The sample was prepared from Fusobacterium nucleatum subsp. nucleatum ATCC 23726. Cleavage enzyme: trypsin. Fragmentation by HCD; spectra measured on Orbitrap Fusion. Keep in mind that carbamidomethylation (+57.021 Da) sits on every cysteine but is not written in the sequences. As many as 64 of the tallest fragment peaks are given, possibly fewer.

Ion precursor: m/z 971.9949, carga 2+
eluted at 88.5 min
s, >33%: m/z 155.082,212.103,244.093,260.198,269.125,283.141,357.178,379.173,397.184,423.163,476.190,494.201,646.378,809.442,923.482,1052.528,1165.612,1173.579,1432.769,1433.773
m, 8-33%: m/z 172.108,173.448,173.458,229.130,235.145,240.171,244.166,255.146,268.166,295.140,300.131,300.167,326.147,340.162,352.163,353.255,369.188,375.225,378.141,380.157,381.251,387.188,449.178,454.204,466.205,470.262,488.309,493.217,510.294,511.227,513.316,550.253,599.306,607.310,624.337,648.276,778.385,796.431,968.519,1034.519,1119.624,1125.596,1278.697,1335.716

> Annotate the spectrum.
int GP: 155.08
b3: 212.10
int EN: 244.09
y2: 260.20
int PGI: 268.17
b4: 269.13
int ANP: 283.14
int GGAN: 300.13
b5: 326.15
int GANP: 340.16
int IEN: 357.18
a6: 369.19
y3: 375.23
b6-18: 379.17
int PGII: 381.25
int GTLD: 387.19
b6: 397.18
int IIEN: 470.26
y4: 488.31
b7-18: 493.22
b7-17: 494.20
int PGIIE: 510.29
b7: 511.23
int PGIIEN: 624.34
y6: 646.38
b9-17: 648.28
b10: 778.39
y7: 809.44
y8: 923.48
y9-18: 1034.52
y9: 1052.53
y10: 1165.61
y11: 1278.70
y12: 1335.72
y13: 1432.77
y13 iso1: 1433.77

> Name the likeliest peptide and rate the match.
GGPGGANPGIIENYGTLDIK 0.99

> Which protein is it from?
Autotransporter domain-containing protein (HMPREF0397_1414, D5RDX9), residues 1804 to 1823.

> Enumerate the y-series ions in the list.
y2, y3, y4, y6, y7, y8, y9, y10, y11, y12 and y13.

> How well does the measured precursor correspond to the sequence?
The calculated m/z equals 971.9971; accordingly, the error equals -2.2 ppm.

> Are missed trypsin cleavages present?
None present.